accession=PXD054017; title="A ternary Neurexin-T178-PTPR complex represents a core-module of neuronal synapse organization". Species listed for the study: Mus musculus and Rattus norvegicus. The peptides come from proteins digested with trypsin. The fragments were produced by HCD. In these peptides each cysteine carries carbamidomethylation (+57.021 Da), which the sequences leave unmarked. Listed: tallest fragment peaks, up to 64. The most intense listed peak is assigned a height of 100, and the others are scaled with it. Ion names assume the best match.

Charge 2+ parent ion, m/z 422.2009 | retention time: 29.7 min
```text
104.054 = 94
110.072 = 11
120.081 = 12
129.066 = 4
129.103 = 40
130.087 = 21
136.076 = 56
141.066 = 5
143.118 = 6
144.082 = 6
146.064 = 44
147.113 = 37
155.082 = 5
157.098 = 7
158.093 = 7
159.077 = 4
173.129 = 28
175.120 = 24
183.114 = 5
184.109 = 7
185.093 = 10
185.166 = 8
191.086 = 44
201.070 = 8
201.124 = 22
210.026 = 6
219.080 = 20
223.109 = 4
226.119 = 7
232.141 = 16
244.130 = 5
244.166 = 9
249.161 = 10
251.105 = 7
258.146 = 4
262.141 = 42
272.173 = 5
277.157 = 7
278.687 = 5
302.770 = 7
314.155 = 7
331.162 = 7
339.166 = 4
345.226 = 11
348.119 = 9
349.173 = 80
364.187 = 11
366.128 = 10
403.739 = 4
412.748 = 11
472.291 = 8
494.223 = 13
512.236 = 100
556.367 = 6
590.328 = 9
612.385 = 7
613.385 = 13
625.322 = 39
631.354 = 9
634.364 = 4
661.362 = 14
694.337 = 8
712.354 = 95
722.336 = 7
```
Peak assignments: 147.11: y1 +K, 262.14: y2 +D, 349.17: y3 +S, 512.24: y4 +Y, 625.32: y5 +I, 712.35: y6 +S, 219.08: b2 +MS, 129.10: y1-H2O, 130.09: y1-NH3, 244.13: y2-H2O, 331.16: y3-H2O, 494.22: y4-H2O, 694.34: y6-H2O, 201.07: b2-H2O, 314.16: b3-H2O, 191.09: a2, 173.13: internal SI-CO, 183.11: internal SI-H2O, 201.12: internal SI, 223.11: internal YS-CO, 249.16: internal IY-CO, 251.11: internal YS, 277.16: internal IY, 348.12: internal YSD-H2O, 364.19: internal SIY, 366.13: internal YSD, 104.05: imm(M), 136.08: imm(Y)
First choice: MSIYSDK
Estimated confidence: 99%
PTMs: none
Chemical formula: C36H58N8O13S
Monoisotopic mass: 842.3844 Da
Mass error: +3.4 ppm
Intensity explained: 72%
Measured neutral mass: 842.387 Da
Order not fixed by the main ion series: none